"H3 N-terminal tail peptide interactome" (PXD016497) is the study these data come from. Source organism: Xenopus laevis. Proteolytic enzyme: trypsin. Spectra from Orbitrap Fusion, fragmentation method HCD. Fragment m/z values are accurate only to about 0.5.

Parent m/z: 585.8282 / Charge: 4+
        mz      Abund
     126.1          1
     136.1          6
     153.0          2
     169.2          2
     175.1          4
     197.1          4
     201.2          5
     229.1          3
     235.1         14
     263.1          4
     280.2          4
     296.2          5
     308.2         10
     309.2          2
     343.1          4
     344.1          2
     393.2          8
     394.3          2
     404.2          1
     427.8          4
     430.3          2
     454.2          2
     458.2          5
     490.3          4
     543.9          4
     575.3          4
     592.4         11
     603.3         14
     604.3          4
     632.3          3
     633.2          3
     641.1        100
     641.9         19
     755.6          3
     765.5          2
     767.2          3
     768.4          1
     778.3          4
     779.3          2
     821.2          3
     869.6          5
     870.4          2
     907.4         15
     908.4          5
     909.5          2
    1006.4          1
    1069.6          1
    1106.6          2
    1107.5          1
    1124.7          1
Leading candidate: PVVPPIPMNDPPPGFRDILLR (secure)
Mods: none
Calculated monoisotopic mass: 2339.2824 Da
Share of listed intensity explained: 59%
Cleavages seen: 13 of 20
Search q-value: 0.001
Neutral mass: 2339.284 Da
Specificity: one end was not made by the enzyme
Residues the ladder does not order: P1-V2, N9-D10, P13-F15, R16-I18
Peak assignments: {"a(2)": 169.2, "y(1)": 175.1, "b(2)": 197.1, "y(3)(2+)": 201.2, "b(3)": 296.2, "b(4)": 393.2, "b(4)+i": 394.3, "b(5)": 490.3, "y(9)(2+)": 543.9, "a(6)": 575.3, "y(10)(2+)": 592.4, "b(6)": 603.3, "b(6)+i": 604.3, "y(11)(2+)": 641.1, "y(13)(2+)": 755.6, "b(15)(2+)": 778.3, "y(14)(2+)": 821.2, "y(15)(2+)": 869.6}